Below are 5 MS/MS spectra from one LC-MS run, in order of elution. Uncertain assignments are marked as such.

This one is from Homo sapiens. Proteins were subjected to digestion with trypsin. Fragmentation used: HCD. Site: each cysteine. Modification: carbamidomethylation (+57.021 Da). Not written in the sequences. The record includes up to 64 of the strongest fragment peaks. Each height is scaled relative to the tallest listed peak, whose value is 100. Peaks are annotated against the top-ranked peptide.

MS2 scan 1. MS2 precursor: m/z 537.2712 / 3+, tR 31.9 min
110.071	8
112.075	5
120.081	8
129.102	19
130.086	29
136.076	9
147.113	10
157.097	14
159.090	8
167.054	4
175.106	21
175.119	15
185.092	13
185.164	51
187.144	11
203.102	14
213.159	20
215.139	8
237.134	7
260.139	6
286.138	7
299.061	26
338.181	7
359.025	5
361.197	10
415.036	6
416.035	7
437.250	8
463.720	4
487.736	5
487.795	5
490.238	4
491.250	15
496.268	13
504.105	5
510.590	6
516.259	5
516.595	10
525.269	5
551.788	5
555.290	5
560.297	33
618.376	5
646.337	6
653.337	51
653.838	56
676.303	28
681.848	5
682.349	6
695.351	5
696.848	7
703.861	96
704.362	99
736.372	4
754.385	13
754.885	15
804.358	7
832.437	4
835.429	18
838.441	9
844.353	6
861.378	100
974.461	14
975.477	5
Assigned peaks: 175.12 -> y1; 437.25 -> y3; 835.43 -> y7; 496.27 -> y8^2; 560.30 -> y9^2; 653.34 -> y10^2; 703.86 -> y11^2; 754.39 -> y12^2; 203.10 -> b2; 551.79 -> y9-NH3^2; 695.35 -> y11-NH3^2; 185.09 -> b2-H2O; 286.14 -> b3-H2O; 175.11 -> a2; 136.08 -> Imm-Y; 159.09 -> Imm-W; 653.84 -> y10^2 13C; 704.36 -> y11^2 13C; 754.89 -> y12^2 13C
Plausible peptides:
1) TTTWQRPTAEYVR at M+1 (prob. 0.90)
Theoretical neutral mass: 1607.8056 Da
Protein's organism: Homo sapiens

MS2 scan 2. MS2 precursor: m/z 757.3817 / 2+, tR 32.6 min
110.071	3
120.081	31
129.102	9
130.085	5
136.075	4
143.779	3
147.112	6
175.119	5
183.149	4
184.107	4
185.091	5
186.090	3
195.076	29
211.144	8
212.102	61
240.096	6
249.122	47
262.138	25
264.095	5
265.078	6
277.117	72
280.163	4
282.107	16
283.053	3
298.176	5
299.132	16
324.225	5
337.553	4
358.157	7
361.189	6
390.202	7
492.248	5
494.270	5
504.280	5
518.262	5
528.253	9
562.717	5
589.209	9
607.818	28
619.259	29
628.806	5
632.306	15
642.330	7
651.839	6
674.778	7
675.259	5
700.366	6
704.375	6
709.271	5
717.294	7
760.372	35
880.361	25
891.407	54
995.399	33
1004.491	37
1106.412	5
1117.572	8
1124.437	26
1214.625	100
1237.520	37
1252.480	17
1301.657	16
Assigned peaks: 175.12 -> y1; 390.20 -> y3; 518.26 -> y4; 632.31 -> y5; 760.37 -> y6; 891.41 -> y7; 1004.49 -> y8; 1117.57 -> y9; 1214.63 -> y10; 607.82 -> y10^2; 1301.66 -> y11; 212.10 -> b2; 299.13 -> b3; 642.33 -> y11-H2O^2; 195.08 -> b2-NH3; 282.11 -> b3-NH3; 492.25 -> b5-NH3; 184.11 -> a2; 183.15 -> int PL-CO; 185.09 -> int PS; 211.14 -> int PL; 280.16 -> int SPL-H2O; 298.18 -> int SPL; 324.23 -> int PLL
Plausible peptides:
1) NPSPLLMQNQNTR at M+1 (prob. 0.90)
Theoretical neutral mass: 1511.7515 Da
Protein's organism: Homo sapiens

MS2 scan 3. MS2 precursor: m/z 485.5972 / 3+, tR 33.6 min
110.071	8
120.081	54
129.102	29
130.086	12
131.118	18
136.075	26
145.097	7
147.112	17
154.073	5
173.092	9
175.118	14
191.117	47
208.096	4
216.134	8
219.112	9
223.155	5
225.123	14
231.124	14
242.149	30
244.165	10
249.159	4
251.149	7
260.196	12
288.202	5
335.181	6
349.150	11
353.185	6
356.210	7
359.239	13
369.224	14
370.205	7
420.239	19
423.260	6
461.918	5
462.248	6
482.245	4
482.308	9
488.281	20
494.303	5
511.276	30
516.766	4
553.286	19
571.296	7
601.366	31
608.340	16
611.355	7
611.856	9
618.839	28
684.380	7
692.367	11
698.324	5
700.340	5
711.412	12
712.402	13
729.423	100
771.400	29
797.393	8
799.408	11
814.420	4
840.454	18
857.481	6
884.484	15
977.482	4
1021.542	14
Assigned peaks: 147.11 -> y1; 260.20 -> y2; 423.26 -> y3; 608.34 -> y5; 771.40 -> y6; 884.48 -> y7; 1021.54 -> y8; 511.28 -> y8^2; 618.84 -> y10^2; 692.37 -> y11^2; 461.92 -> y11^3; 219.11 -> b2; 571.30 -> b5; 684.38 -> b6; 516.77 -> b9^2; 129.10 -> y1-H2O; 130.09 -> y1-NH3; 553.29 -> b5-H2O; 191.12 -> a2; 216.13 -> int SK; 223.16 -> int HI-CO; 251.15 -> int HI; 349.15 -> int YNA; 110.07 -> Imm-H; 120.08 -> Imm-F; 136.08 -> Imm-Y
Plausible peptides:
1) AFSKHIYNAYLK (prob. 0.99)
Theoretical neutral mass: 1453.7718 Da
Precursor mass error: -1.4 ppm
Protein's organism: Homo sapiens

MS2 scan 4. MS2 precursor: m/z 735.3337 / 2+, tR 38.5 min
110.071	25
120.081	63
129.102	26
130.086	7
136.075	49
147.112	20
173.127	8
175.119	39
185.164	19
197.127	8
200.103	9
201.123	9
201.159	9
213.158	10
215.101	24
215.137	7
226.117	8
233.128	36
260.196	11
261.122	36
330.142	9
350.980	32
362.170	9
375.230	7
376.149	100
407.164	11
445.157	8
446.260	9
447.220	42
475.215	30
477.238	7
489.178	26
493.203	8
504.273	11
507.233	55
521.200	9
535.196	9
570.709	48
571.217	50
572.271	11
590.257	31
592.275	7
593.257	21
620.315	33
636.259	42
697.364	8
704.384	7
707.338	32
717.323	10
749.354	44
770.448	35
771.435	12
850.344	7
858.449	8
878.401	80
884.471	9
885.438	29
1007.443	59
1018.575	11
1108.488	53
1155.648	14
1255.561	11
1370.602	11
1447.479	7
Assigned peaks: 175.12 -> y1; 507.23 -> y4; 620.32 -> y5; 749.35 -> y6; 878.40 -> y7; 1007.44 -> y8; 1108.49 -> y9; 1255.56 -> y10; 1370.60 -> y11; 215.10 -> b2; 362.17 -> b3; 850.34 -> b7; 489.18 -> int TEEE; 120.08 -> Imm-F
Plausible peptides:
1) VDFTEEEISNMR (prob. 0.65)
2) VDFTEEEINN(deam)MK (prob. 0.15)
3) VDFTEEEIN(deam)NMK (prob. 0.10)

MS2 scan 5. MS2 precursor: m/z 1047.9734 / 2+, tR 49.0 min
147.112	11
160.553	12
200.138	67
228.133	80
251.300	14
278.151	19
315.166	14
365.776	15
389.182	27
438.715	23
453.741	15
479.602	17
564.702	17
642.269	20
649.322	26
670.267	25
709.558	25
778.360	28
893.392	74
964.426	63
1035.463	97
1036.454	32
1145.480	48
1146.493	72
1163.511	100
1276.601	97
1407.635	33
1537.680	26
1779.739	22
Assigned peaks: 147.11 -> y1; 278.15 -> y2; 649.32 -> y5; 778.36 -> y6; 893.39 -> y7; 964.43 -> y8; 1035.46 -> y9; 1163.51 -> y10; 1276.60 -> y11; 1407.64 -> y12; 1779.74 -> y15; 228.13 -> b2; 315.17 -> b3; 389.18 -> y3-H2O; 1146.49 -> y10-NH3; 670.27 -> b6-NH3; 200.14 -> a2
Plausible peptides:
1) NLSNEEMIQAADELEEMK at M+1 (prob. 0.90)
Theoretical neutral mass: 2092.9293 Da
Protein's organism: Homo sapiens